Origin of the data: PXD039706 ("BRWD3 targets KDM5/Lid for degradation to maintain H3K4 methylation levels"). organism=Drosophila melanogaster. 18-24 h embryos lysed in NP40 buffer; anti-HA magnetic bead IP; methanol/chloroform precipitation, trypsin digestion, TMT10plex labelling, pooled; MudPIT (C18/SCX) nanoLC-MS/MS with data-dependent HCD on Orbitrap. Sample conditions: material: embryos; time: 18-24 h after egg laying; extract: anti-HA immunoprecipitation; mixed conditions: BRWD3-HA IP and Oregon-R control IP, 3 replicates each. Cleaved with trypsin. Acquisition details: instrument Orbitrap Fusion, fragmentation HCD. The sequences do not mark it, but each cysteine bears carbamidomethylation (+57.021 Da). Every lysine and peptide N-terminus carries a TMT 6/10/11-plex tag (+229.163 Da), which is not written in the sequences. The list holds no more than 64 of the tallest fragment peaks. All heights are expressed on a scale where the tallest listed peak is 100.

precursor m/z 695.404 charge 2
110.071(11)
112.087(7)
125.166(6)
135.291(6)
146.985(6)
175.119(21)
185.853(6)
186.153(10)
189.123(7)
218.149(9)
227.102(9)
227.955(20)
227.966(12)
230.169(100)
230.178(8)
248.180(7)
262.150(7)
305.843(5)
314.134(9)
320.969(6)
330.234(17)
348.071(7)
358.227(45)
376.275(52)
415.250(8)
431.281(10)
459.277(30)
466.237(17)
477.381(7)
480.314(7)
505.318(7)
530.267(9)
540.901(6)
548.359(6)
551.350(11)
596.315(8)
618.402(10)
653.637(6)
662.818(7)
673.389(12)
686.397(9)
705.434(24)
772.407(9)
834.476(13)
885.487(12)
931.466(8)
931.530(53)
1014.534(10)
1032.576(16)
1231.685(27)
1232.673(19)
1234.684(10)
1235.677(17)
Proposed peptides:
1. QTPESLEK 0.99
Mods: only the fixed ones; Formula: C55[13C]8H106N12[15N]2O20; Calculated monoisotopic mass: 1388.7917 Da; Intensity explained: 56%; Order taken from the database: none
Annotated peaks: internal-PE = 227.102 | whole tag = 230.169 | internal-PES = 314.134 | a1 = 330.234 | b1 = 358.227 | y1 = 376.275 | a2 = 431.281 | b2 = 459.277 | y2 = 505.318 | y3 = 618.402 | prec-H2O++ = 686.397 | y4 = 705.434 | b5 = 772.407 | y5 = 834.476 | b6 = 885.487 | y6 = 931.530 | b7 = 1014.534 | y7 = 1032.576